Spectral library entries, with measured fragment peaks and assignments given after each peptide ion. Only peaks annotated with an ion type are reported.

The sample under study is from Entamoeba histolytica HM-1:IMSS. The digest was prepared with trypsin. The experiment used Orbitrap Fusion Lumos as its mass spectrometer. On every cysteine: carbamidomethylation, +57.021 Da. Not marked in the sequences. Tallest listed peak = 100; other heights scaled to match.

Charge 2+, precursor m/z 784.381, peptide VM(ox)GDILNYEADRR
175.119 8 y1
183.113 1 b2-CH4SO
247.111 2 b2
313.210 2 y2-H2O
314.194 1 y2-NH3
320.091 1 int M(ox)GD
331.220 13 y2
355.161 2 b4-CH4SO
419.160 3 b4
468.245 1 b5-CH4SO
517.283 2 y4
518.762 1 y8^2
575.304 18 y9^2
629.298 1 y5-NH3
661.330 3 y11^2
752.380 100 prec-CH4SO^2
775.378 3 prec-H2O^2
792.363 2 y6-NH3
906.404 4 y7-NH3
923.430 1 y7
1019.489 4 y8-NH3
1036.520 2 y8
1173.543 2 b11-CH4SO
1304.626 3 y11-NH3
1329.650 1 b12-CH4SO
Match probability: 99%

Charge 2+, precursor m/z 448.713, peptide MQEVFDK
101.071 3 immonium Q
102.055 6 immonium E
104.053 100 immonium M
120.081 40 immonium F
129.102 31 y1-H2O
130.086 16 y1-NH3
147.113 31 y1
201.123 8 int EV-CO
229.118 6 int EV
243.080 9 b2-NH3
244.129 4 y2-H2O
258.109 5 int QE
260.106 12 b2
262.140 24 y2
263.103 4 int FD
357.177 5 int QEV
362.173 3 int VFD
374.188 7 y6-H2O^2
389.149 4 b3
409.208 31 y3
508.277 13 y4
619.313 7 y5-H2O
637.318 25 y5
747.367 6 y6-H2O
748.350 28 y6-NH3
765.376 15 y6
Match probability: 99%